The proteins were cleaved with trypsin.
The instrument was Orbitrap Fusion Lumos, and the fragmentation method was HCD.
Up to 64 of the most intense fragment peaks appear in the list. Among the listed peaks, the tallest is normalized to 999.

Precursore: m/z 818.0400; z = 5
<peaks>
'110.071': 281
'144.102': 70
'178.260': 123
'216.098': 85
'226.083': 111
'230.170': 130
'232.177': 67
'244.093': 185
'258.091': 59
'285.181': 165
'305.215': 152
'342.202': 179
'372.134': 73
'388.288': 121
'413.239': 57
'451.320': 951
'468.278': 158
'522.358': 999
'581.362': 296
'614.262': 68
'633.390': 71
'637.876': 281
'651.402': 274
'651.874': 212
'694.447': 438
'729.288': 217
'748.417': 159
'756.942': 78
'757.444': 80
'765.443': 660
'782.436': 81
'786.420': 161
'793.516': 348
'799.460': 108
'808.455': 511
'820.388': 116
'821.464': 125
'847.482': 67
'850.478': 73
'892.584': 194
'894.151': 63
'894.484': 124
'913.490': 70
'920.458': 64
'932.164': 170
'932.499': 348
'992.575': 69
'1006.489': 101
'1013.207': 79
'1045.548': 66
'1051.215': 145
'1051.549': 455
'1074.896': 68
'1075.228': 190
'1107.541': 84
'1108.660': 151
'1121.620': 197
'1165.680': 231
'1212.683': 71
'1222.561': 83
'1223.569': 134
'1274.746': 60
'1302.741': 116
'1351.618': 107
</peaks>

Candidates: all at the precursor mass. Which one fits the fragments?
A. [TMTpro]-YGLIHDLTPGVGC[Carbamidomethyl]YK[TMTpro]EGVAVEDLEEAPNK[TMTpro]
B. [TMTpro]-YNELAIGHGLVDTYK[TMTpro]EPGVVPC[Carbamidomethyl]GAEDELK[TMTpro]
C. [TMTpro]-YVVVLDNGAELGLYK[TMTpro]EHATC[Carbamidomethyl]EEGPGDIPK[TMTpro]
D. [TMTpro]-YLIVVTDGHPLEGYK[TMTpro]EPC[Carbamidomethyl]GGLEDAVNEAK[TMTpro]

Option D. b and y ions with a match: 3 for A, 2 for B, 3 for C and 20 for D.

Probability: 99%
Matched peaks:
- y2, 522.358
- y1, 451.320
- y4, 765.443
- b16+++, 808.455
- b23+++ isotope, 1051.549
- b3, 694.447
- b4, 793.516
- b20+++ isotope, 932.499
- b2, 581.362
- immonium H, 110.071
- y3, 651.402
- b8, 1165.680
- b9++, 651.874
- b5, 892.584
- b24+++ isotope, 1075.228
- internal NE, 244.093
- b20+++, 932.164
- y4-NH3, 748.417
- b1, 468.278
- whole tag, 305.215
- b7, 1108.660
- b23+++, 1051.215
- b12++, 821.464
- b18+++ isotope, 894.484
- b9, 1302.741
- internal NE-H2O, 226.083
- internal NE-CO, 216.098
- internal EGYK[TMTpro], 782.436
- b11++ isotope, 757.444
- b11++, 756.942
- internal PC[Carbamidomethyl]GG, 372.134
- y3-H2O, 633.390
- internal PLEGYK[TMTpro], 992.575
- b24+++, 1074.896
- internal PC[Carbamidomethyl]GGLE, 614.262
- y5-NH3, 847.482
- b18+++, 894.151
- a9, 1274.746
- internal PC[Carbamidomethyl], 258.091